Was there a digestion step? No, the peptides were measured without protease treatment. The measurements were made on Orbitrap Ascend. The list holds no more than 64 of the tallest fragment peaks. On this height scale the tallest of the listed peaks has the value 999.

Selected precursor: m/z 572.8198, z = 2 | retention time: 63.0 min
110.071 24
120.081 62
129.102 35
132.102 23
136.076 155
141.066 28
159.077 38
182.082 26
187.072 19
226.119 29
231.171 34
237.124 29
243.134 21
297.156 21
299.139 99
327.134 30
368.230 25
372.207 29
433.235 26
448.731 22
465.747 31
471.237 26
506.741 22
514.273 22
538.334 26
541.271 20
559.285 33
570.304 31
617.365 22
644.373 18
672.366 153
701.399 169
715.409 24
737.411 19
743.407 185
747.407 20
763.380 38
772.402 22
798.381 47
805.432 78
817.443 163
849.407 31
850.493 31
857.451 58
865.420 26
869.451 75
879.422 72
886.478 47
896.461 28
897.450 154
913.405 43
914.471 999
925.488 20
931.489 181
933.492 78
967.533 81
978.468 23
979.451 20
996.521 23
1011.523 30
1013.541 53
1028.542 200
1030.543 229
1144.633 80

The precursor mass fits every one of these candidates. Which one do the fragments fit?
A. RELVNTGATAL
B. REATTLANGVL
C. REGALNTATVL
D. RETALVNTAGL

REATTLANGVL, listed as B. b and y ions matched to peaks: 2 for A, 9 for B, 4 for C and 2 for D.

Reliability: 0.99
Fragment annotation: 132.102 y1+, 231.171 y2+, 559.285 b5+, 672.366 b6+, 743.407 b7+, 372.207 b7++, 857.451 b8+, 914.471 b9+, 1013.541 b10+, 541.271 b5-H2O+, 896.461 b9-H2O+, 897.450 b9-NH3+, 448.731 b9-H2O++, 996.521 b10-NH3+, 644.373 a6+, 715.409 a7+, 886.478 a9+, 1144.633 p+